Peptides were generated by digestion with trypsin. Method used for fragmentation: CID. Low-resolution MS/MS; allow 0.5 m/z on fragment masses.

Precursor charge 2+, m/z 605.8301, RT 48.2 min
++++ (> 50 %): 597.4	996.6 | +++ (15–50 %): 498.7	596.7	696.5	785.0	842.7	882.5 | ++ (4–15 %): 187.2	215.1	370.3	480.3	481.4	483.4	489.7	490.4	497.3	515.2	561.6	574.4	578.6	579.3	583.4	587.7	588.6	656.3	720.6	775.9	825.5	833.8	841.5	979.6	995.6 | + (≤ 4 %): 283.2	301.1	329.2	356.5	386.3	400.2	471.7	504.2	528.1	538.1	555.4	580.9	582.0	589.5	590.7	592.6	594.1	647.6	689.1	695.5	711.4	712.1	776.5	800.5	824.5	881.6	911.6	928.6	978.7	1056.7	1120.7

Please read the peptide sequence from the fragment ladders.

From precursor m/z 605.8301 and charge 2+, the neutral mass comes to 1209.646 Da.

y ions, from the C-terminus, starting at water plus a proton (19.018):
y? 283.2: +264.2 = a gap, perhaps T + Y
y? 370.3: +87.1 = S
y? 483.4: +113.1 = L/I
y? 597.4: +114.0 = N
y? 696.5: +99.1 = V
y? 825.5: +129.0 = E
y? 882.5: +57.0 = G
y? 996.6: +114.1 = N
From the end of the y ladder to the whole peptide (MH+): 214.1 = a gap, perhaps D + V, or L/I + T

b series, N-terminal end first, starting from the mass of a proton (1.007):
b2 215.1: +214.1 = a gap, perhaps D + V, or L/I + T
b3 329.2: +114.1 = N
b4 386.3: +57.1 = G
b5 515.2: +128.9 = E
b? 841.5: +326.3 = a mass that would fit Y + Y
b? 928.6: +87.1 = S
b? 1056.7: +128.1 = a gap, perhaps K/Q, or A + G
Last b -> MH+ - H2O (whole peptide): 135.9 = an unread stretch

Combined: <214.1>NGEVNLS<128.1><135.9>. These steps give only the mass of each gap. Leu and Ile weigh the same, so both are written L.

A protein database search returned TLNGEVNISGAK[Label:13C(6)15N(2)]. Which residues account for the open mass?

214.1 Da is TL, whose residues add up to 214.132.
128.1 Da is GA, whose residues add up to 128.059.
135.9 Da is K[Label:13C(6)15N(2)], whose residues add up to 136.109.
Whole peptide: calculated 1209.644 Da, measured 1209.646.

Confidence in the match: 99%
Labelled peaks:
y10+: 996.6
y6+: 597.4
y10++: 498.7
precursor-H2O++: 596.7
y9+: 882.5
y7+: 696.5
a2+: 187.2
y8+: 825.5
y4+: 370.3
y10-NH3+: 979.6
b2+: 215.1
b8+: 841.5
y6-H2O+: 579.3
b5+: 515.2
b5-H2O+: 497.3
y5+: 483.4
b8-NH3+: 824.5
y11++: 555.4
b3+: 329.2
b7-NH3+: 711.4
b11+: 1056.7
b9+: 928.6
b4+: 386.3
y3+: 283.2
b9-NH3+: 911.6